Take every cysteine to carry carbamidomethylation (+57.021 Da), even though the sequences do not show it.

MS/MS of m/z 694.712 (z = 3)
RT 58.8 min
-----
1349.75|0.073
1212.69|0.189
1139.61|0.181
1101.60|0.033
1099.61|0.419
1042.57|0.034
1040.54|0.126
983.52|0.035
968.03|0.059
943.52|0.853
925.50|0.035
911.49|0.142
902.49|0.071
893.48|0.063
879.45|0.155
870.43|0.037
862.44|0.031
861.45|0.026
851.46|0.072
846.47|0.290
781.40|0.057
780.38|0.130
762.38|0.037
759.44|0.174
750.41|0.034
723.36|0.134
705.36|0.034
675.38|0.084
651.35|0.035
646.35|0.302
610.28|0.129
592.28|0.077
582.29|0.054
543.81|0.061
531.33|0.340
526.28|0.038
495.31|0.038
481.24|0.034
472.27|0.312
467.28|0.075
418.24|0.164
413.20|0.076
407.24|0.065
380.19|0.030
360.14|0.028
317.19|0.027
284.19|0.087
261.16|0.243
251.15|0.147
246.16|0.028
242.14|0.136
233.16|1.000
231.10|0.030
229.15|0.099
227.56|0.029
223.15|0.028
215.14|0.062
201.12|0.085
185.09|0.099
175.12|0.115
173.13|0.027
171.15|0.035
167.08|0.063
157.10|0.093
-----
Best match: FLETELHLGVPSLDLTAAR
Match confidence: secure, 99%
Not ruled out: nothing close
Theoretical neutral mass: 2081.1157 Da | Share of listed intensity explained: 78% | Bonds covered: 15 of 18 | Organism: Myxococcus xanthus
Marked peaks: int GV at 157.10, int PS-H2O at 167.08, int SL-CO at 173.13, y1 at 175.12, int PS at 185.09, int SL at 201.12, int LT at 215.14, int LH-CO at 223.15, int ET at 231.10, a2 at 233.16, y2 at 246.16, int LH at 251.15, b2 at 261.16, y3 at 317.19, int ETE at 360.14, int ELH at 380.19, int HLGV at 407.24, int PSLD at 413.20, y4 at 418.24, y9(2+) at 472.27, int TELH at 481.24, y5 at 531.33, y6 at 646.35, y13(2+) at 675.38, y7 at 759.44, y8 at 846.47, b7 at 870.43, y17-H2O(2+) at 902.49, y17(2+) at 911.49, y9-H2O at 925.50, y9 at 943.52, y18(2+) at 968.03, b8 at 983.52, b9 at 1040.54, y11 at 1099.61, b10 at 1139.61, y12 at 1212.69, y13 at 1349.75

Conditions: Sample organism: Myxococcus xanthus DK 1622. Protein cleavage by trypsin. Spectra from Q Exactive.